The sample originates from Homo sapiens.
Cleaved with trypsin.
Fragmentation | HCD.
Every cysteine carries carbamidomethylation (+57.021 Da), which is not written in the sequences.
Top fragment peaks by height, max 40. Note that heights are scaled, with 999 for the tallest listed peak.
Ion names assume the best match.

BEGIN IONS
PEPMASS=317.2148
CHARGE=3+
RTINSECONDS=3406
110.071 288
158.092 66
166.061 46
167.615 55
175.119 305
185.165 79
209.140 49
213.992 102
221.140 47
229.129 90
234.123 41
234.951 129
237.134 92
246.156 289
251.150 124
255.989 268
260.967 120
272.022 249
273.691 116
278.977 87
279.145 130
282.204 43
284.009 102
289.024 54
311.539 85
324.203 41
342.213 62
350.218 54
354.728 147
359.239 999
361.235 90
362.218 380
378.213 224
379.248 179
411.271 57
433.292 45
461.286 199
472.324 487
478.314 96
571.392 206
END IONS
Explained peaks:
y1: 175.119
y2: 246.156
y3: 359.239
y4: 472.324
y5: 571.392
y6(2+): 354.728
y7(2+): 411.271
b3: 379.248
b4: 478.314
y1-NH3: 158.092
y2-NH3: 229.129
y3-NH3: 342.213
b3-H2O: 361.235
b3-NH3: 362.218
b4-NH3: 461.286
precursor-NH3(3+): 311.539
HV-CO internal: 209.140
HV internal: 237.134
IH internal: 251.150
IHV internal: 350.218
imm H: 110.071
Candidate: KIHVILAR
Estimated probability: 99%
Mods: none | Calculated mass: 948.6233 Da | Precursor error: -0.7 ppm | Share of listed intensity explained: 69% | Organism: Homo sapiens | Precursor neutral mass: 948.623 Da | Residues whose order the peaks leave open: none